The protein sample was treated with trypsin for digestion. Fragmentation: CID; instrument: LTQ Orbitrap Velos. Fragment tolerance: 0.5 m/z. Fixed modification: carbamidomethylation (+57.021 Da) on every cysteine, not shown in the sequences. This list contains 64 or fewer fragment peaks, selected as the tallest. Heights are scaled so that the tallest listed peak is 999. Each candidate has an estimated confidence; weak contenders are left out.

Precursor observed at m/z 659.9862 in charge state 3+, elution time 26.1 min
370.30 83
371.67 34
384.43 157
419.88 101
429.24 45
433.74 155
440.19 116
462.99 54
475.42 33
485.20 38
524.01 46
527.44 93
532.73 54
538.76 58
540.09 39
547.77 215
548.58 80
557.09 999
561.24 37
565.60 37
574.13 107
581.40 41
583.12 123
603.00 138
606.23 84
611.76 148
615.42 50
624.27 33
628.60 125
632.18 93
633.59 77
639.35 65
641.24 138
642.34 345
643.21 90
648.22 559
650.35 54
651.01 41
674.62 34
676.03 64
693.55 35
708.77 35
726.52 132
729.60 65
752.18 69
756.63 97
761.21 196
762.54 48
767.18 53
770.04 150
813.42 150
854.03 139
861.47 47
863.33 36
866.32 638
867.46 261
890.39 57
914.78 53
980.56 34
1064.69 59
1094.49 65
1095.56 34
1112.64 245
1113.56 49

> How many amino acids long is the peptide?
Residues: 18.

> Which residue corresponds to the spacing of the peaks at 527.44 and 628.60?
The gap equals 101.16 and corresponds to threonine (T), which has a residue mass of 101.05.

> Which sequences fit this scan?
HDVHDYVPTTGQTSPAPR (0.99)

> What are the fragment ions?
{"384.43": "b(6)++", "433.74": "b(7)++", "440.19": "y(4)", "527.44": "y(5)", "557.09": "y(11)++", "603.00": "b(11)-H2O++", "606.23": "y(12)++", "611.76": "b(11)++", "628.60": "y(6)", "676.03": "b(12)++", "726.52": "b(13)++", "756.63": "y(7)", "770.04": "b(14)++", "813.42": "y(8)", "854.03": "b(16)++", "866.32": "b(7)", "867.46": "b(7) iso1", "1064.69": "b(9)", "1112.64": "y(11)", "1113.56": "y(11) iso1"}